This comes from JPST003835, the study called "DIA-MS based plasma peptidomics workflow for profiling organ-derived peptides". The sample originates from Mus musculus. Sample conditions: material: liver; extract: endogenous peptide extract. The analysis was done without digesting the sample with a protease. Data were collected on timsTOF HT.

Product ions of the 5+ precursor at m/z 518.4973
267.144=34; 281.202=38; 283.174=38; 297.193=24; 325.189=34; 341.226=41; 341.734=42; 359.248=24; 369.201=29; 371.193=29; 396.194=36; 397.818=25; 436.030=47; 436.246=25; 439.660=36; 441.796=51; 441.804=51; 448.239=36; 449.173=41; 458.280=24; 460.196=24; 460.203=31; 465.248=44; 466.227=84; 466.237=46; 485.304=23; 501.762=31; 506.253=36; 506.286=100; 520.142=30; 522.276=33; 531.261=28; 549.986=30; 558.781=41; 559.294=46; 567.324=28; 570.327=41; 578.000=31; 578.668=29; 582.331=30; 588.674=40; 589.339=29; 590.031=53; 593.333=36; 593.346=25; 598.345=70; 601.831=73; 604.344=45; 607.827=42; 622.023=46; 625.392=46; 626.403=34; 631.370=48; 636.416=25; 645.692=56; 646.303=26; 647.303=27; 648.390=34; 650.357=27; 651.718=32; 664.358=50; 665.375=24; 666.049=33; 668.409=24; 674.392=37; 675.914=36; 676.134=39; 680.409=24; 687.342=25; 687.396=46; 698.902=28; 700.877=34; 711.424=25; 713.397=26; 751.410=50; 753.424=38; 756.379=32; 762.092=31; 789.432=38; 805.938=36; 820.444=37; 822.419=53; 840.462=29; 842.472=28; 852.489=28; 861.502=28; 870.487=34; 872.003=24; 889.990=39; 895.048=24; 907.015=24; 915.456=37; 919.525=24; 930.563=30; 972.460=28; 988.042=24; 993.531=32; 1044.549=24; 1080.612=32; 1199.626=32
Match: SVKDTDLSRNIPGKVKVSAPNLLH
Estimated confidence: 90%
PTMs: none | Elemental formula: C113H194N34O35 | Calculated mass: 2587.4446 Da | Precursor error: +2.1 ppm | Share of listed intensity explained: 11% | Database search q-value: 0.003 | Source protein: Ribosome quality control complex subunit NEMF (Nemf, Q8CCP0) | Species: Mus musculus | Observed mass: 2587.450 Da | Residues the ladder does not order: S1-D6, L7-R9, P12-V15, K16-V17, S18-A19, P20-H24
Fragment assignments:
297.193	b3-H2O
371.193	b7-H2O++
501.762	b9++
558.781	b10++
593.346	y5
646.303	b6
648.390	y18+++
666.049	b19+++
680.409	y13++
751.410	y7
805.938	b15++
907.015	y17-NH3++
919.525	b17++